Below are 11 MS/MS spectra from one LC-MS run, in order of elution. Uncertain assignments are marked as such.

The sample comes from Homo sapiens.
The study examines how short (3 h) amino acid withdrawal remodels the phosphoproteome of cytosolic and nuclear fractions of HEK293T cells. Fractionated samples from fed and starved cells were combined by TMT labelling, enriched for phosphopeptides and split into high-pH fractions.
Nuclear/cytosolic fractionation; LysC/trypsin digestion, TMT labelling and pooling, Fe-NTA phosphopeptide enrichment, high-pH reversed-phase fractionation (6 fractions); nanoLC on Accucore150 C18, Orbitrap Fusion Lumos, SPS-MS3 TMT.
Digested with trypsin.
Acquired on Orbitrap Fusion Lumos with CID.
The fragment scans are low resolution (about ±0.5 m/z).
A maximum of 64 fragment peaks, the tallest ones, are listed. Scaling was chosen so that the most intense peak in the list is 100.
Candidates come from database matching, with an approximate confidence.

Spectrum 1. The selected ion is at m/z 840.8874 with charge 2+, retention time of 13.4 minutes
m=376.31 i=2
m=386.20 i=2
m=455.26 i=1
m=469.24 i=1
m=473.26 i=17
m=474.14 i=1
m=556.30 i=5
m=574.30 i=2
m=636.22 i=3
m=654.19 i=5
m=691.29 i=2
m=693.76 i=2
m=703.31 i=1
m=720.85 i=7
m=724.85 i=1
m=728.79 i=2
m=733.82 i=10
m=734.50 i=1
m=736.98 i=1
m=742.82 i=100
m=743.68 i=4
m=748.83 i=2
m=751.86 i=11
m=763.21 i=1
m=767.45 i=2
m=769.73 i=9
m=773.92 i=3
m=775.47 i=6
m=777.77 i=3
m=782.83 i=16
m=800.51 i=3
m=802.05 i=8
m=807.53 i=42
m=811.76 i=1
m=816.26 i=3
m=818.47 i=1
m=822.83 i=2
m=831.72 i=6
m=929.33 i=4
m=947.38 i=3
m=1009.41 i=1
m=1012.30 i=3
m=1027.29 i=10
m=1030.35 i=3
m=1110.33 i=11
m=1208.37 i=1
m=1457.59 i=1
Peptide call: (+229.16)-RT(+79.97)S(+79.97)EEDTPK(+229.16) (low, 60%); or (+229.16)-RTS(+79.97)EEDT(+79.97)PK(+229.16) (very low, 20%); or (+229.16)-RT(+79.97)SEEDT(+79.97)PK(+229.16) (very low, 10%)
The doubt is over which residue is modified.
Observed mass: 1679.760 Da
Peak assignments, taking the likeliest candidate: 376.31: y1; 469.24: b2-H3PO4; 473.26: y2; 474.14: y2 isotope; 556.30: y3-H2O; 574.30: y3; 636.22: b3-H3PO4; 800.51: y5-H2O; 831.72: p-H2O^2; 929.33: y6-H2O; 947.38: y6; 1009.41: b6-H3PO4; 1110.33: b7-H3PO4; 1208.37: b7

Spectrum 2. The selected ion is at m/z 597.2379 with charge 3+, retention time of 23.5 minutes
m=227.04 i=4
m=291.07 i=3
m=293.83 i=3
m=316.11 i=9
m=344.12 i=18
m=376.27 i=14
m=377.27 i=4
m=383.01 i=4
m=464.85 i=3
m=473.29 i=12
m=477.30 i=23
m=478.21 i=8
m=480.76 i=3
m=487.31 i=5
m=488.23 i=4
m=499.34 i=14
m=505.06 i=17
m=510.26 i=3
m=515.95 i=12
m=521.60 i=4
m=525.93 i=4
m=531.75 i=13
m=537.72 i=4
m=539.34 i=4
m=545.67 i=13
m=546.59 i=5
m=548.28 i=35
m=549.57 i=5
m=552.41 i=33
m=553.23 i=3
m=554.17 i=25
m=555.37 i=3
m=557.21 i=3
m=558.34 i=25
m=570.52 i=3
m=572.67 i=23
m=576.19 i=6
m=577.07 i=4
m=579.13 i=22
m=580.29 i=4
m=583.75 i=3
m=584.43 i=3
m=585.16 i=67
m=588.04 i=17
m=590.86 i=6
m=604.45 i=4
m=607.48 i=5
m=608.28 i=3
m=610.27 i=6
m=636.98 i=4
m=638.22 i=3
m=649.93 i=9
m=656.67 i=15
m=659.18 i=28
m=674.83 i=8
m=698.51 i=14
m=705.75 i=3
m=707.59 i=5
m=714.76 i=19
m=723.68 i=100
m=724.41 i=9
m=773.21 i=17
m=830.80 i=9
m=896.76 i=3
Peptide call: (+42.01)-SDVEENNFEGRES(+79.97)R (high, 99%)
Calculated monoisotopic mass: 1788.6952 Da | Error: -1.9 ppm | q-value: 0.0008 | Observed mass: 1788.692 Da
Peak assignments: 293.83: y5-H3PO4^2; 316.11: a3; 344.12: b3; 473.29: b4; 515.95: y12^3; 537.72: y8^2; 554.17: b9^2 or y13^3; 659.18: y10^2; 674.83: y11-H3PO4^2; 723.68: y11^2; 773.21: y12^2; 830.80: y13^2

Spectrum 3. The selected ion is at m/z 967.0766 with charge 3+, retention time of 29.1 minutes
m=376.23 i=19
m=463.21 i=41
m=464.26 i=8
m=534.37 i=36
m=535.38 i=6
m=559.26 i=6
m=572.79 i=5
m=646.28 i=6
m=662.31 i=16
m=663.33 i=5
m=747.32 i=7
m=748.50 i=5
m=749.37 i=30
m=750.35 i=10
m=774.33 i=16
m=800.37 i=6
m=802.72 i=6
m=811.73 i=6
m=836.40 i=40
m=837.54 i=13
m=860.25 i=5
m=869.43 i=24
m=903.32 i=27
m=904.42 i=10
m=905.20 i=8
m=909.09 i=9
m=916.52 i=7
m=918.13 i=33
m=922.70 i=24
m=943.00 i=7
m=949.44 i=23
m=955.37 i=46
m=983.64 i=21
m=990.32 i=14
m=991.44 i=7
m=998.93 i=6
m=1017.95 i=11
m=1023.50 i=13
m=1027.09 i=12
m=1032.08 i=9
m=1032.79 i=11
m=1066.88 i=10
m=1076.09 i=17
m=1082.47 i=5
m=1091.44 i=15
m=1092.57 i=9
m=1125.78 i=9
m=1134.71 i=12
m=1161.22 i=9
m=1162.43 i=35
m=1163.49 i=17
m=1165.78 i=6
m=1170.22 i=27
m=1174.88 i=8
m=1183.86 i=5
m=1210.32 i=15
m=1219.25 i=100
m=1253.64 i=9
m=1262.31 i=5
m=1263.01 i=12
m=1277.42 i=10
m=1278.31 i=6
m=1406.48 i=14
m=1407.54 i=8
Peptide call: (+229.16)-SQNSQESTADES(+79.97)EDDMSSQASK(+229.16) (high, 99%)
Calculated monoisotopic mass: 2898.2116 Da | Error: -1.2 ppm | Observed mass: 2898.208 Da
Peak assignments: 376.23: y1; 463.21: y2; 464.26: y2 isotope; 534.37: y3; 535.38: y3 isotope; 559.26: b3; 646.28: b4; 662.31: y4; 663.33: y4 isotope; 747.32: y11^2; 749.37: y5; 750.35: y5 isotope; 774.33: b5; 811.73: y12^2; 836.40: y6; 837.54: y6 isotope; 869.43: y13^2; 903.32: b6; 904.42: b6 isotope; 918.13: b15-H3PO4^2; 949.44: y7-H2O; 955.37: y15^2; 983.64: b16-H3PO4^2; 998.93: y16^2; 1023.50: b16-H2O^2; 1027.09: b17-H3PO4^2; 1032.79: b16^2; 1066.88: b17-H2O^2; 1076.09: b17^2; 1082.47: y8; 1091.44: b8; 1092.57: b8 isotope; 1134.71: b19-H3PO4^2; 1162.43: b9; 1163.49: b9 isotope; 1183.86: b19^2; 1219.25: b20^2; 1253.64: b21-H2O^2; 1262.31: b21^2; 1277.42: b10; 1278.31: b10 isotope; 1406.48: b11; 1407.54: b11 isotope

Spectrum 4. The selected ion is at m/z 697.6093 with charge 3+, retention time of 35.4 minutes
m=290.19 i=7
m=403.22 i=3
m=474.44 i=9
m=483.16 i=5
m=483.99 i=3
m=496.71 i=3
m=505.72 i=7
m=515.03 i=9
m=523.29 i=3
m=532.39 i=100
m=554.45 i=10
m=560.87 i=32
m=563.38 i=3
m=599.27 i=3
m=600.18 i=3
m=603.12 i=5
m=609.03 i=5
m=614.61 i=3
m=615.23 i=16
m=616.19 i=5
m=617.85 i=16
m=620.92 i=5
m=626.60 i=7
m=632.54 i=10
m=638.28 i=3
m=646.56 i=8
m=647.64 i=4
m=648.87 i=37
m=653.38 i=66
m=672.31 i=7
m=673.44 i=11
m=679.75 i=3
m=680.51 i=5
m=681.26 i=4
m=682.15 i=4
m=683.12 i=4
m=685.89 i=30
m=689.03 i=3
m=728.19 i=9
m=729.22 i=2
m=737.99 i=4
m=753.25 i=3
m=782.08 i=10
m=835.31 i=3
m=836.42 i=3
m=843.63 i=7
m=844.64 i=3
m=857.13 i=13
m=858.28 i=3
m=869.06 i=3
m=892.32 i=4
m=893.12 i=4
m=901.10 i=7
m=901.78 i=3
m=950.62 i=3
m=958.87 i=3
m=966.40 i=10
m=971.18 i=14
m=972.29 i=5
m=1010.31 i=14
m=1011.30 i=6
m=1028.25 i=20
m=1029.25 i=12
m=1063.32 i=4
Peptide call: (+229.16)-SS(+79.97)DEENGPPSS(+79.97)PDLDR (low, 55%); or (+229.16)-S(+79.97)SDEENGPPSS(+79.97)PDLDR (very low, 35%); or (+229.16)-SS(+79.97)DEENGPPS(+79.97)SPDLDR (very low, 5%)
The doubt is over which residue is modified.
Observed mass: 2089.806 Da
Peak assignments, taking the likeliest candidate: 403.22: y3; 483.16: y9-H3PO4^2; 532.39: y9^2; 560.87: y10^2; 615.23: y5; 616.19: y5 isotope; 617.85: y11^2; 673.44: y12-H2O^2; 728.19: b4; 729.22: b4 isotope; 782.08: y6; 857.13: b5; 858.28: b5 isotope; 966.40: y8; 971.18: b6; 972.29: b6 isotope; 1010.31: b7-H2O; 1028.25: b7; 1029.25: b7 isotope; 1063.32: y9

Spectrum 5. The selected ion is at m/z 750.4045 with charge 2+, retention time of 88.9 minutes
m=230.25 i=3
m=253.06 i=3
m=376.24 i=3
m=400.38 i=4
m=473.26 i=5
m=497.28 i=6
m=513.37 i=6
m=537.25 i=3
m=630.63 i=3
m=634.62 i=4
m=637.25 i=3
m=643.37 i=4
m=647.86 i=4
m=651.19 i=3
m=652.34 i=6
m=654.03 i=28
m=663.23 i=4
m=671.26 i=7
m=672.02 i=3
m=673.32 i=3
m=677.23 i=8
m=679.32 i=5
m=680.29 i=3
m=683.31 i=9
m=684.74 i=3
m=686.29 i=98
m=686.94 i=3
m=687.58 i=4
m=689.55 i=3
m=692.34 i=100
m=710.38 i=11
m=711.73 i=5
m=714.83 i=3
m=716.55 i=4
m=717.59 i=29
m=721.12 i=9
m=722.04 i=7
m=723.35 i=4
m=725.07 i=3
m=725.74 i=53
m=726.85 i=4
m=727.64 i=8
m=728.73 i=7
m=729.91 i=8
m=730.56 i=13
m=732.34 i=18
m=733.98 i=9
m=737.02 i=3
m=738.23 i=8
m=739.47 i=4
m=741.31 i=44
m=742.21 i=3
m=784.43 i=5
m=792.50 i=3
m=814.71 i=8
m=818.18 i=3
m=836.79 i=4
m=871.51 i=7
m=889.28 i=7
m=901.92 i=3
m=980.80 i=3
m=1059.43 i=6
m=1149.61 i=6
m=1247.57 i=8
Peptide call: (+229.16)-LGLGTLSSS(+79.97)LSR (low, 40%); or (+229.16)-LGLGTLSS(+79.97)SLSR (very low, 30%); or (+229.16)-LGLGTLSSSLS(+79.97)R (very low, 15%)
The doubt is over which residue is modified.
Observed mass: 1498.794 Da
Peak assignments, taking the likeliest candidate: 400.38: b2; 513.37: b3; 643.37: a5; 741.31: p-H2O^2; 784.43: b6; 871.51: b7

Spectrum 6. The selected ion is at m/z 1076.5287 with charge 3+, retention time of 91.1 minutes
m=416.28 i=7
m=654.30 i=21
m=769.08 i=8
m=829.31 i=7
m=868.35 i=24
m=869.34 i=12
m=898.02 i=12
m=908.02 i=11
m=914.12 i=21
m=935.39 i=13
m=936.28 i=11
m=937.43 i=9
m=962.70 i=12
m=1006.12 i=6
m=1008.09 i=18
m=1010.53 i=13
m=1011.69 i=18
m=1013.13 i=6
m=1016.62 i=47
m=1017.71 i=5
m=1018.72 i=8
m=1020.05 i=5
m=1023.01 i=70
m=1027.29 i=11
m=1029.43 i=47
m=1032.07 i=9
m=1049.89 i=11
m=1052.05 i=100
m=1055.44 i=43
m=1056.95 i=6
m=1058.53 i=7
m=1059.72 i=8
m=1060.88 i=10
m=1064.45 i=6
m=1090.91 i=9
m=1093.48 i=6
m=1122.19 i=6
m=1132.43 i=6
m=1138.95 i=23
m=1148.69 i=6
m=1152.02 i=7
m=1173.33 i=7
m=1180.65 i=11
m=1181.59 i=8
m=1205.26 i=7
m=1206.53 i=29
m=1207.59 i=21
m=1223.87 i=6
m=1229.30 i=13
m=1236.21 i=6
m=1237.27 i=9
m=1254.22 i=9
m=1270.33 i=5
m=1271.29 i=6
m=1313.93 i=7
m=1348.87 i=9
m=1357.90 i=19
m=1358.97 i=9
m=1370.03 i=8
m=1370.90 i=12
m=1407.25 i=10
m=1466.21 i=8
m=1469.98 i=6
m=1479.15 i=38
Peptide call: (+229.16)-WPQGAVPQLPPSAPATSEM(+15.99)TTT(+79.97)PERPR (low, 50%); or (+229.16)-WPQGAVPQLPPSAPATS(+79.97)EM(+15.99)TTTPERPR (very low, 15%); or (+229.16)-WPQGAVPQLPPS(+79.97)APATSEM(+15.99)TTTPERPR (very low, 10%); or (+229.16)-WPQGAVPQLPPSAPATSEM(+15.99)TT(+79.97)TPERPR (very low, 10%)
The doubt is over which residue is modified.
Observed mass: 3226.564 Da
Peak assignments, taking the likeliest candidate: 416.28: b1; 654.30: y5; 868.35: b6; 869.34: b6 isotope; 962.70: y17^2 or y18-H3PO4^2; 1011.69: y18^2; 1023.01: b18^2; 1093.48: b8; 1180.65: y21^2; 1206.53: b9; 1207.59: b9 isotope; 1357.90: y25^2 or y26-H3PO4^2; 1479.15: b25^2

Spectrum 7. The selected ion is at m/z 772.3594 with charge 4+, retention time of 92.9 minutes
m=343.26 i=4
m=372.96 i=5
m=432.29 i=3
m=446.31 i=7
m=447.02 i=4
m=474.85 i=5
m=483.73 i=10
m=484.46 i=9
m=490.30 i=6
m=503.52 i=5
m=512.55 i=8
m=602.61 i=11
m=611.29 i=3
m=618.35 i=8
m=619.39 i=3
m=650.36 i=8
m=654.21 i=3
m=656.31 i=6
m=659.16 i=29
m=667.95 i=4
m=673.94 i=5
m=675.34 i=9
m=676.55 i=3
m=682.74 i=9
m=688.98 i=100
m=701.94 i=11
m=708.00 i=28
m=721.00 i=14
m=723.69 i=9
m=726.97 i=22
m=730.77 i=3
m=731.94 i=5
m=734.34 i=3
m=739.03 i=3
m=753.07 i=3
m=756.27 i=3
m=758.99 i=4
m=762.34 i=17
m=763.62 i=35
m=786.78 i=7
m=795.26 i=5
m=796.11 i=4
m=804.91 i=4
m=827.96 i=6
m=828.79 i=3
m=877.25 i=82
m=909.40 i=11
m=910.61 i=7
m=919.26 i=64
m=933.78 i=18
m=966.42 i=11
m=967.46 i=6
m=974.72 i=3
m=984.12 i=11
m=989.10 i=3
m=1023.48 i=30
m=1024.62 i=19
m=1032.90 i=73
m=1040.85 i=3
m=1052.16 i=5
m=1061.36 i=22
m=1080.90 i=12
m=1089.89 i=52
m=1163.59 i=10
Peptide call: (+229.16)-IFQGSFGGPTLYENPHYQS(+79.97)PNMHR (fairly high, 95%); or (+229.16)-IFQGSFGGPTLYENPHY(+79.97)QSPNMHR (very low, 5%)
The doubt is over which residue is modified.
Calculated monoisotopic mass: 3085.4109 Da | Error: -0.8 ppm | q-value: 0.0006 | Observed mass: 3085.408 Da
Peak assignments, taking the likeliest candidate: 343.26: b1; 483.73: b7^2; 490.30: b2; 618.35: b3; 619.39: b3 isotope; 654.21: y5; 675.34: b4; 688.98: y16^3; 730.77: y11^2; 734.34: a5; 762.34: b5; 795.26: y12^2; 827.96: y13-H3PO4^2; 877.25: y13^2; 909.40: b6; 919.26: b15^2; 933.78: y14^2; 966.42: b7; 967.46: b7 isotope; 984.12: y15^2; 1023.48: b8; 1024.62: b8 isotope; 1032.90: y16^2; 1061.36: y17^2; 1080.90: y18-NH3^2 or y18-H2O^2; 1089.89: y18^2

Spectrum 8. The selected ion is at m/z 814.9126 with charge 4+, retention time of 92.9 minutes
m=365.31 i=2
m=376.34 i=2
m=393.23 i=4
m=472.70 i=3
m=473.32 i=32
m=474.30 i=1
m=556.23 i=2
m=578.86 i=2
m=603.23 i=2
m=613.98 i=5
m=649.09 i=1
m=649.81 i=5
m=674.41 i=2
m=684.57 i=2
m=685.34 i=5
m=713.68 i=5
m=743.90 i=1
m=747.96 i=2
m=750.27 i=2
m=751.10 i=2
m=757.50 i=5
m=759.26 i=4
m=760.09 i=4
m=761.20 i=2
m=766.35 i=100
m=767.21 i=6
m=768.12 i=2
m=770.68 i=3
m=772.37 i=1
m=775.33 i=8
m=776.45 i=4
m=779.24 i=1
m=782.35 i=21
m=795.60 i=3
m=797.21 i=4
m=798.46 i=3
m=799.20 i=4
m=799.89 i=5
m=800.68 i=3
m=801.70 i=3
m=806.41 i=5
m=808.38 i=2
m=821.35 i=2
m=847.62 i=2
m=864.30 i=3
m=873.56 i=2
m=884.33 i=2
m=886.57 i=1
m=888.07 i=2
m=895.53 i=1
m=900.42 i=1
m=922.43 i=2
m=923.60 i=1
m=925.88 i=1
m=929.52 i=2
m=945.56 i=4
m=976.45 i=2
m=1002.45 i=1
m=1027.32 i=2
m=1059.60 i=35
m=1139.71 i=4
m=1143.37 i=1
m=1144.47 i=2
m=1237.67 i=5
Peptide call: (+229.16)-LLSMPGAQGAAAAGSEPPPATTS(+79.97)PEGQPK(+229.16) (medium, 65%); or (+229.16)-LLSMPGAQGAAAAGSEPPPATT(+79.97)SPEGQPK(+229.16) (very low, 10%); or (+229.16)-LLSMPGAQGAAAAGSEPPPAT(+79.97)TSPEGQPK(+229.16) (very low, 10%)
The doubt is over which residue is modified.
Observed mass: 3255.621 Da
Peak assignments, taking the likeliest candidate: 376.34: y1; 473.32: y2; 474.30: y2 isotope; 808.38: y13^2

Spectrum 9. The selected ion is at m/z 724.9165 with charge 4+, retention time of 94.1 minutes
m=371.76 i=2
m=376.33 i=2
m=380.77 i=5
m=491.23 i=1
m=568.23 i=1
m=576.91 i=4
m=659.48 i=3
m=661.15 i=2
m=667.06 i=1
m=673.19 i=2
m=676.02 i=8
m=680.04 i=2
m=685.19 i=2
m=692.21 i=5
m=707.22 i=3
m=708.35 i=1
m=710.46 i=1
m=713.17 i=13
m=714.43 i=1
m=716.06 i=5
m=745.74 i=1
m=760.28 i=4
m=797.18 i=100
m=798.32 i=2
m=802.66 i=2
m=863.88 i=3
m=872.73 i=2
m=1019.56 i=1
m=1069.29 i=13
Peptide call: (+229.16)-K(+229.16)RPES(+79.97)PPSILTPPVVPTADK(+229.16) (low, 55%); or (+229.16)-K(+229.16)RPESPPSILT(+79.97)PPVVPTADK(+229.16) (very low, 25%); or (+229.16)-K(+229.16)RPESPPS(+79.97)ILTPPVVPTADK(+229.16) (very low, 5%)
The doubt is over which residue is modified.
Observed mass: 2895.637 Da
Peak assignments, taking the likeliest candidate: 376.33: y1; 380.77: y5^2; 576.91: y9^2; 713.17: b15^3 or b16-H3PO4^3; 760.28: y5; 797.18: b18-H2O^3 or b18-NH3^3

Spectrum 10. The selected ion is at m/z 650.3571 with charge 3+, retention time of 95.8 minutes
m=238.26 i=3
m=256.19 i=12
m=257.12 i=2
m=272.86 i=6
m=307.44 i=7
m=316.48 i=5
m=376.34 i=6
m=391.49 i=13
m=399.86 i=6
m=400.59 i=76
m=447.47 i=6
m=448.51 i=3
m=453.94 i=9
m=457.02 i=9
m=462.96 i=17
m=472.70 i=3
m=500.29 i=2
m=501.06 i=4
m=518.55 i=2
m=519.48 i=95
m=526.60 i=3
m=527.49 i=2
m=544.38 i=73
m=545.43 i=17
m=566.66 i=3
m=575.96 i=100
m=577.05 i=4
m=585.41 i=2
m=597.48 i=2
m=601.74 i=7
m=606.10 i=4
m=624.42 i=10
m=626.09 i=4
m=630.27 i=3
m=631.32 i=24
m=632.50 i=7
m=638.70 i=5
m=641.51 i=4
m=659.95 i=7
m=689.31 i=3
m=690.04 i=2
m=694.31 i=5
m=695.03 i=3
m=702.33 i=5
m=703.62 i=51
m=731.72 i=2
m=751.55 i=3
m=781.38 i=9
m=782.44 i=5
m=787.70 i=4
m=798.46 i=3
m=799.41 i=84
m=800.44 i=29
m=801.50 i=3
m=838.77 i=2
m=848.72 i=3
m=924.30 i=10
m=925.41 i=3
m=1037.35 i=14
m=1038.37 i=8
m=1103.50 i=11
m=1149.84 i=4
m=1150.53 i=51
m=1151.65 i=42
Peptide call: (+229.16)-S(+79.97)PPTTMLLPASPAK(+229.16) (low, 50%); or (+229.16)-SPPTT(+79.97)MLLPASPAK(+229.16) (very low, 25%); or (+229.16)-SPPT(+79.97)TMLLPASPAK(+229.16) (very low, 20%)
The doubt is over which residue is modified.
Observed mass: 1948.049 Da
Peak assignments, taking the likeliest candidate: 376.34: y1; 400.59: y6^2; 457.02: y7^2; 519.48: b7^2; 544.38: y3; 545.43: y3 isotope; 575.96: b8^2; 624.42: b9^2; 631.32: y4; 632.50: y4 isotope; 659.95: b10^2; 694.31: b11-H2O^2; 702.33: y5; 703.62: b11^2; 781.38: y6-H2O; 799.41: y6; 800.44: y6 isotope; 924.30: b6; 925.41: b6 isotope; 1037.35: b7; 1038.37: b7 isotope; 1150.53: b8; 1151.65: b8 isotope

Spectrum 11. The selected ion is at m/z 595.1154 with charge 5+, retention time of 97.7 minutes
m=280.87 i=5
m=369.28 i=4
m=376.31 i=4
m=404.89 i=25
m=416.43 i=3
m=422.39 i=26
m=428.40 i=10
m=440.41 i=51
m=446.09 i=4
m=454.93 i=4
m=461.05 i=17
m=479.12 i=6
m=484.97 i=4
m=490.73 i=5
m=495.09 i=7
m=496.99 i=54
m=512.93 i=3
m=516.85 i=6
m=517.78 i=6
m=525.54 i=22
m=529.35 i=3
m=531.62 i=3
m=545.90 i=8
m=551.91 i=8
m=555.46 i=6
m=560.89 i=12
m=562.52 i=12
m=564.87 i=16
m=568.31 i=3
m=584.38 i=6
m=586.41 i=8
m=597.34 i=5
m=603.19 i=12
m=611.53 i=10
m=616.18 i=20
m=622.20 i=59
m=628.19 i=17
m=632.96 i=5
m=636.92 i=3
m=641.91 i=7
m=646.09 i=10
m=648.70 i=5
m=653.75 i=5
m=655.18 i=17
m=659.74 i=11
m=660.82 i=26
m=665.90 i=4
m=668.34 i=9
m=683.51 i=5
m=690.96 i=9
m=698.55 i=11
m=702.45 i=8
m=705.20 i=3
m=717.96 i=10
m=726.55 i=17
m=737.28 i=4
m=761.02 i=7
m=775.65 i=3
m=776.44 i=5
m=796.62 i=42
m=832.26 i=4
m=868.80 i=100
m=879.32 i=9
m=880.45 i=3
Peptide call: (+229.16)-ELPPAAAIGATSLVAAPHSSSSS(+79.97)PSK(+229.16) (low, 60%); or (+229.16)-ELPPAAAIGATSLVAAPHSSSS(+79.97)SPSK(+229.16) (very low, 15%); or (+229.16)-ELPPAAAIGATSLVAAPHSSS(+79.97)SSPSK(+229.16) (very low, 10%); or (+229.16)-ELPPAAAIGATSLVAAPHSSSSSPS(+79.97)K(+229.16) (very low, 5%)
The doubt is over which residue is modified.
Observed mass: 2970.541 Da
Peak assignments, taking the likeliest candidate: 376.31: y1; 440.41: b7^2; 496.99: b8^2; 660.82: y18^3; 690.96: y11^2; 698.55: y19^3; 702.45: b13-H2O^2; 726.55: y12^2; 796.62: b15^2; 879.32: b7; 880.45: b7 isotope